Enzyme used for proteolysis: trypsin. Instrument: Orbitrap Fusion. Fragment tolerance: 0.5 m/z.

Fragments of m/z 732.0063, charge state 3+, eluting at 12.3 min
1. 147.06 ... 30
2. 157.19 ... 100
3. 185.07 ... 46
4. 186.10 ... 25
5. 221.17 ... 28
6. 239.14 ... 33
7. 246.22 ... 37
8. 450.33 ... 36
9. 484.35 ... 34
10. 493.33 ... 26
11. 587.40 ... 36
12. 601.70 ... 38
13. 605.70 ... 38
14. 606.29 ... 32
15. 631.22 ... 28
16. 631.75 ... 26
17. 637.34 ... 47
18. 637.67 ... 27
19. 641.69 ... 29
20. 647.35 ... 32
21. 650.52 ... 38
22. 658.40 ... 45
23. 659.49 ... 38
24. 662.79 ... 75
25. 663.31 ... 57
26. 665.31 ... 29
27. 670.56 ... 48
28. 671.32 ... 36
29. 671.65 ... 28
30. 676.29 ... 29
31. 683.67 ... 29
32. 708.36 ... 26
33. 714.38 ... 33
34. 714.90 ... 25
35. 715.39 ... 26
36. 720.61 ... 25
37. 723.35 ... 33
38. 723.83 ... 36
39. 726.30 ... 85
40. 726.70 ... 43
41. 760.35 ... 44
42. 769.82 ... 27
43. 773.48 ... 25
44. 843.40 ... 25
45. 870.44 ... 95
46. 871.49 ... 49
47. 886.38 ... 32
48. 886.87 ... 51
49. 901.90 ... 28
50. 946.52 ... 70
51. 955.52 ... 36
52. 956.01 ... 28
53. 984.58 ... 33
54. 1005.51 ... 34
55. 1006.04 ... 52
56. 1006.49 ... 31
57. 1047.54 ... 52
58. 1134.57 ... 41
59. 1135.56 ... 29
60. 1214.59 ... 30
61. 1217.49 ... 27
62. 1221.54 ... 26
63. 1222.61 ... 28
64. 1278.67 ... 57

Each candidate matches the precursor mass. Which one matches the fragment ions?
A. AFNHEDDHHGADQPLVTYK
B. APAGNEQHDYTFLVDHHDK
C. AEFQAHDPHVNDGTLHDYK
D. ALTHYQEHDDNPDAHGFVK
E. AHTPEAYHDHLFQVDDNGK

ALTHYQEHDDNPDAHGFVK, labeled D. Matching the b and y ions to the spectrum gives 4 for A, 2 for B, 2 for C, 17 for D and 2 for E.

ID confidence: 99%
Fragment annotation: {"147.06": "y1", "157.19": "a2", "185.07": "b2", "246.22": "y2", "450.33": "y4", "587.40": "y5", "605.70": "b10++", "637.34": "y16+++", "650.52": "b17+++", "658.40": "y6", "662.79": "b11++", "676.29": "y12++", "683.67": "b18+++", "708.36": "y18+++", "714.38": "b6", "726.30": "p-H2O+++", "773.48": "y7", "843.40": "b7", "870.44": "y8", "871.49": "y8 13C", "886.87": "y15++", "984.58": "y9", "1005.51": "y17++", "1214.59": "y11"}